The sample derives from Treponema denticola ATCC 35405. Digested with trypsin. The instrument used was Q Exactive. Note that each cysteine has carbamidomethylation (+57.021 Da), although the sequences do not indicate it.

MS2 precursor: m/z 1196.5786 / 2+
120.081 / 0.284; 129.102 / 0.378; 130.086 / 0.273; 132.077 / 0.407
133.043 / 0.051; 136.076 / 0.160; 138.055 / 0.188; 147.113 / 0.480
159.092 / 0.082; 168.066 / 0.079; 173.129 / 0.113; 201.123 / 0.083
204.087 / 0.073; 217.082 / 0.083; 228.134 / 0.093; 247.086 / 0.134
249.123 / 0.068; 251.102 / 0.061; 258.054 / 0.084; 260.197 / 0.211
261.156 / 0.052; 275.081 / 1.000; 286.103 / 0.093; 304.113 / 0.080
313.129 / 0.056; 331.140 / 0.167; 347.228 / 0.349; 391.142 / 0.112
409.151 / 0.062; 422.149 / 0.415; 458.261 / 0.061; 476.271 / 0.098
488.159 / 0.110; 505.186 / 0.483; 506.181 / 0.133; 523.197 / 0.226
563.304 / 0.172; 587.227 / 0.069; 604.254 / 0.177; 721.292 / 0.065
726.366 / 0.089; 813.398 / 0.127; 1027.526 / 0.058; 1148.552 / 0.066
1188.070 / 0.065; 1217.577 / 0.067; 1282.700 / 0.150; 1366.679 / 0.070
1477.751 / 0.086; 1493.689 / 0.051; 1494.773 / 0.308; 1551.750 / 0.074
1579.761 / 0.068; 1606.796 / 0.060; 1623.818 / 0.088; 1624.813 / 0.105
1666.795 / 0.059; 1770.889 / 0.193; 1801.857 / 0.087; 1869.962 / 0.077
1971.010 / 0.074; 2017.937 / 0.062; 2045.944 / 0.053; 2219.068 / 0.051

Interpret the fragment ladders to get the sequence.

From precursor m/z 1196.5786 and charge 2+, the neutral mass comes to 2391.143 Da.

y series, read from the C-terminus, starting from water plus a proton (19.018):
y1 147.113: +128.095 = K
y2 260.197: +113.084 = L/I
y3 347.228: +87.031 = S
y4 476.271: +129.043 = E
y5 563.304: +87.033 = S
y6 726.366: +163.062 = Y
y7 813.398: +87.032 = S
y9 1027.526: +214.128 = maybe L/I + T; order not shown
y11 1282.700: +255.174 = maybe R + V; order not shown
y13 1494.773: +212.073 = maybe D + P; order not shown
y14 1623.818: +129.045 = E
y15 1770.889: +147.071 = F
y16 1869.962: +99.073 = V
y17 1971.010: +101.048 = T
From the last y ion up to MH+: 421.14 = unidentified residues

Start at 1.007 (a proton) and follow the b series from the N-terminus:
b2 275.081: +274.074 = maybe C(+57.02) + N; order not shown
b3 422.149: +147.068 = F
b4 523.197: +101.048 = T
b(n) 1579.761: +1056.564 = unidentified residues
b(n) 1666.795: +87.034 = S

Result: [274.074 Da]FTVFE[212.073 Da][255.174 Da][214.128 Da]SYSESLK, incomplete where a mass is shown. Any L could be I.

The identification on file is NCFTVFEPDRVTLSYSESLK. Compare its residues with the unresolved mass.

274.074 = NC(+57.02) (calculated 274.074)
212.073 = PD (calculated 212.080)
255.174 = RV (calculated 255.170)
214.128 = TL (calculated 214.132)
Total: 2391.142 Da calculated, 2391.143 Da from the precursor.

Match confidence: 0.99
Peak labels:
147.11,y1
260.20,y2
347.23,y3
476.27,y4
563.30,y5
726.37,y6
813.40,y7
1027.53,y9
1282.70,y11
1494.77,y13
1623.82,y14
1770.89,y15
1869.96,y16
1971.01,y17
275.08,b2
422.15,b3
523.20,b4
1579.76,b13
1666.80,b14
129.10,y1-H2O
130.09,y1-NH3
458.26,y4-H2O
1477.75,y13-NH3
1606.80,y14-NH3
258.05,b2-NH3
505.19,b4-H2O
604.25,b5-H2O
247.09,a2
1188.07,precursor-NH3++
173.13,internal TV-CO
201.12,internal TV
217.08,internal SE
249.12,internal FT
251.10,internal SY
286.10,internal SES-H2O
304.11,internal SES
391.14,internal CFT-H2O
409.15,internal CFT
120.08,imm F
133.04,imm C(cam)
136.08,imm Y
1624.81,y14 isotope